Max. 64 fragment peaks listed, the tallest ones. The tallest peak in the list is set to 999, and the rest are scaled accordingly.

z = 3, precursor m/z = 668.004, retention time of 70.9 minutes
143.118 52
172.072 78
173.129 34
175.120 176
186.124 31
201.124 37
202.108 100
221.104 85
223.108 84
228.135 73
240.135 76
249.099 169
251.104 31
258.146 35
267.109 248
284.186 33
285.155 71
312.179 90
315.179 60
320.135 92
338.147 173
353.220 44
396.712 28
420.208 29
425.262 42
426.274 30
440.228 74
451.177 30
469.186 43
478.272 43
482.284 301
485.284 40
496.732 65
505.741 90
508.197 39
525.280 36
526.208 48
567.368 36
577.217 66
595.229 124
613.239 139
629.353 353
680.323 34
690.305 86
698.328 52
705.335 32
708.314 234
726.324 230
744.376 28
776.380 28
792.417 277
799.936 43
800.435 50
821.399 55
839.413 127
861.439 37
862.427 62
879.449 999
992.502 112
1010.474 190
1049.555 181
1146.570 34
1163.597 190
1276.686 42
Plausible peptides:
- EHAMGSILNGISYFGLHR, near certain
Monoisotopic mass: 2000.9891 Da; Explained intensity: 85%; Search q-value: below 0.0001; Organism: Ectocarpus siliculosus
Labelled peaks: y(7) = 879.45 | y(5) = 629.35 | y(4) = 482.28 | y(6) = 792.42 | b(2) = 267.11 | b(7)-H2O = 708.31 | b(7) = 726.32 | b(10) = 1010.47 | y(10) = 1163.60 | y(9) = 1049.56 | y(1) = 175.12 | b(3) = 338.15 | b(2)-H2O = 249.10 | b(6) = 613.24 | b(8) = 839.41 | b(6)-H2O = 595.23 | b(3)-H2O = 320.14 | b(10)++ = 505.74 | y(2) = 312.18 | internal-SY-CO = 223.11 | internal-NG = 172.07 | internal-GSI-H2O = 240.14 | y(7)++ = 440.23 | internal-LN = 228.14 | internal-LNG = 285.16 | b(10)-H2O++ = 496.73 | y(7)-NH3 = 862.43 | y(5)++ = 315.18 | b(8)-H2O = 821.40 | a(7) = 698.33 | b(5) = 526.21 | b(4) = 469.19 | y(11) = 1276.69 | y(3) = 425.26 | b(5)-H2O = 508.20 | internal-SI = 201.12 | y(7)-H2O = 861.44 | y(9)++ = 525.28 | internal-GSI = 258.15 | internal-SI-CO = 173.13 | y(10)-NH3 = 1146.57 | internal-SY = 251.10 | b(4)-H2O = 451.18 | b(8)++ = 420.21 | y(6)++ = 396.71

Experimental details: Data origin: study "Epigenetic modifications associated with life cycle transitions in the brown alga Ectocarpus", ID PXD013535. The analysed material came from Ectocarpus siliculosus. Sample details: strain: Ec32; material: histones from isolated nuclei; extract: acid-extracted histones, SDS-PAGE gel band, protease digest. The enzyme used for digestion was trypsin. Spectra from Q Exactive HF-X, fragmentation method HCD.